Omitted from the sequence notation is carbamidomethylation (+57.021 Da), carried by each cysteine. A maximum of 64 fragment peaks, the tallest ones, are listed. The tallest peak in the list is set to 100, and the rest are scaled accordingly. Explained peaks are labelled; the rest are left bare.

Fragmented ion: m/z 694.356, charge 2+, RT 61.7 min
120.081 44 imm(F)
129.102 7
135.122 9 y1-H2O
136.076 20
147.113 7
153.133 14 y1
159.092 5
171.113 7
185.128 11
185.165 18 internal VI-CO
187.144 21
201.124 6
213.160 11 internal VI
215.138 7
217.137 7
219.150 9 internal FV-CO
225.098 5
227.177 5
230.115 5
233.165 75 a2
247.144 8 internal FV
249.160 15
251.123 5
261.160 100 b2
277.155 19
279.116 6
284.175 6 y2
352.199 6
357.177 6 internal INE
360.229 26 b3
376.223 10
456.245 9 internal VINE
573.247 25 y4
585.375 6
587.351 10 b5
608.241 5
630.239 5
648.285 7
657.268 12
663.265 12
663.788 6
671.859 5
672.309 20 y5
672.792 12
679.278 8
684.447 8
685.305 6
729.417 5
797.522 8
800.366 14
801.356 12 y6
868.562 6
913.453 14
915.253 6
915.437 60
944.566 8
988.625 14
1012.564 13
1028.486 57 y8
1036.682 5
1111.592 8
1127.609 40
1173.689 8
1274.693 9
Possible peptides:
* LFVINEVCEMK(+6.02): 0.99
Modifications: a heavy SILAC label on K11 | Calculated mass: 1386.6983 Da | Protein: Ribosome biogenesis protein BRX1 homolog (BRIX1, Q8TDN6) | Residues: 100-110 | Precursor neutral mass: 1386.697 Da | Residues the ladder does not order: L1-F2, I4-N5, C8-E9

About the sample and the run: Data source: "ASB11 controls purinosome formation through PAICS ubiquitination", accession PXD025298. Origin (species): Homo sapiens. The study asks how the E3 ligase adaptor ASB11 controls purinosome formation through ubiquitination of the purine synthesis enzyme PAICS. Cells overexpressing ASB11 (heavy SILAC) or an empty vector (light SILAC) were treated with MG132 and mixed, and ubiquitinated peptides were enriched to map ASB11 substrates. The sample: material: kidney cells; treatment: proteasome inhibitor MG132; dose: 1 mM; time: 16 hours; medium: SILAC DMEM with 10% dialyzed fetal bovine serum; extract: K-ε-GG ubiquitin remnant peptide enrichment; method: SILAC (heavy Arg10/Lys6 vs light), Orbitrap Elite; silac mix: ASB11 overexpression (heavy) vs empty vector (light). The protease here was trypsin. Fragmentation: HCD.